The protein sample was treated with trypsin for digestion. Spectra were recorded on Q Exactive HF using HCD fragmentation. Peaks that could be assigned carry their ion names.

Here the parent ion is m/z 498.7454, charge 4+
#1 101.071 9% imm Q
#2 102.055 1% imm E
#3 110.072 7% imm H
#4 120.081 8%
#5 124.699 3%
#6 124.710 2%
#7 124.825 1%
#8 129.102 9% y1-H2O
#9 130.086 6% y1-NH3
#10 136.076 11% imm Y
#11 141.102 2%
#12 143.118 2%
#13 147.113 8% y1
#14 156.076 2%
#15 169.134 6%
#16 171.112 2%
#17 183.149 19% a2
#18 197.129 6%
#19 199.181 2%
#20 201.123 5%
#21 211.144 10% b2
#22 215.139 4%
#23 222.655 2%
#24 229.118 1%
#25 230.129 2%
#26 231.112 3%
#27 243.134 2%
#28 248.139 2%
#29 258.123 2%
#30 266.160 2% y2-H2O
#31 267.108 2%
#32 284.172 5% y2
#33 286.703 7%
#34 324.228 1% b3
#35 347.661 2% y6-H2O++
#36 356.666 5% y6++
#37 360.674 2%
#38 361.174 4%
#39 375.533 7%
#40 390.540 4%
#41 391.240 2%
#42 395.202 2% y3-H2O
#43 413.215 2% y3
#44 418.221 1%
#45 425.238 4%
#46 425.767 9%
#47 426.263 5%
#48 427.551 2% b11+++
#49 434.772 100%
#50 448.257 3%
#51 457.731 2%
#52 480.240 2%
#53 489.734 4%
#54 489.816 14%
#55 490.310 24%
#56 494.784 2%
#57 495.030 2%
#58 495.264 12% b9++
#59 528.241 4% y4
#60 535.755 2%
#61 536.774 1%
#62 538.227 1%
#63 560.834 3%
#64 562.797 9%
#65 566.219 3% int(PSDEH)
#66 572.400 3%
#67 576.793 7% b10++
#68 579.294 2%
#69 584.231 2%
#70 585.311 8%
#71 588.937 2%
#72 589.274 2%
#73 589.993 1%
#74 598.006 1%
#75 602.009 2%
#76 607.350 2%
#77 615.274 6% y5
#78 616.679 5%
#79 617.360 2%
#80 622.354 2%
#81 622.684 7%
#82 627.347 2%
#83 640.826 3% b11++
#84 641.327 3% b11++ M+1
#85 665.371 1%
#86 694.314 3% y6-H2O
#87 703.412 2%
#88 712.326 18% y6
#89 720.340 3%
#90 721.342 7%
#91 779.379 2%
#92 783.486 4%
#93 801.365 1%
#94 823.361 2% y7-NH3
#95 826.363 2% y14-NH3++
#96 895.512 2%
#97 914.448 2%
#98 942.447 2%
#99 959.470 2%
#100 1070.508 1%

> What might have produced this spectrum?
  PIIEERHGGYQPSDEHK | firm

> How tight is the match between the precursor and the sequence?
Computed m/z 498.7447, giving +1.4 ppm error.